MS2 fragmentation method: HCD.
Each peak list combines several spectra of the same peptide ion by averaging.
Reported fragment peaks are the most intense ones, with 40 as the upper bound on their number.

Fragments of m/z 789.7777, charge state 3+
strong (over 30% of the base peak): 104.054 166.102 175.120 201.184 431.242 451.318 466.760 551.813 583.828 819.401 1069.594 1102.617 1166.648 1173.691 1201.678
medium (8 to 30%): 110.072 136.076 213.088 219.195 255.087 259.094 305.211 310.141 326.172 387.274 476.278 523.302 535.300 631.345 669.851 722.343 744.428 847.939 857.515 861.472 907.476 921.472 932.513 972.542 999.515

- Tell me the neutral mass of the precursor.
  2366.311 Da, which is the difference m/z − 1.00728 multiplied by 3.

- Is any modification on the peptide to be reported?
  Yes, list an iTRAQ 8-plex tag on the N-terminus.

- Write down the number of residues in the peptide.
  It has 19 residues.

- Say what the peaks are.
  175.120 = y1 +R, 387.274 = y3 +VL, 631.345 = y5 +ED, 744.428 = y6 +I, 857.515 = y7 +L, 972.542 = y8 +D, 1069.594 = y9 +P, 535.300 = y9(2+), 1166.648 = y10 +P, 583.828 = y10(2+), 861.472 = b5, 431.242 = b5(2+), 932.513 = b6 +A, 466.760 = b6(2+), 523.302 = b7(2+) +L, 1102.617 = b8 +G, 551.813 = b8(2+), 1201.678 = b9 +V, 1173.691 = a9, 213.088 = PD internal, 310.141 = PPD internal, 326.172 = PDL internal, 305.211 = tag ion

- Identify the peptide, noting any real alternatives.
  (itraq8)-RAEAEALGVPPDLIEDVLR
ID confidence: 99%

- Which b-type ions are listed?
  b5, b6, b7, b8 and b9.

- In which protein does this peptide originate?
  T-protein (tyrA, P07023), residues 58 to 76.

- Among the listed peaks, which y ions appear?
  y1, y3, y5, y6, y7, y8, y9 and y10.

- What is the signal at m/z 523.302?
  m/z 523.302 corresponds to b7(2+), i.e. the first 7 residues (RAEAEAL), charge 2+.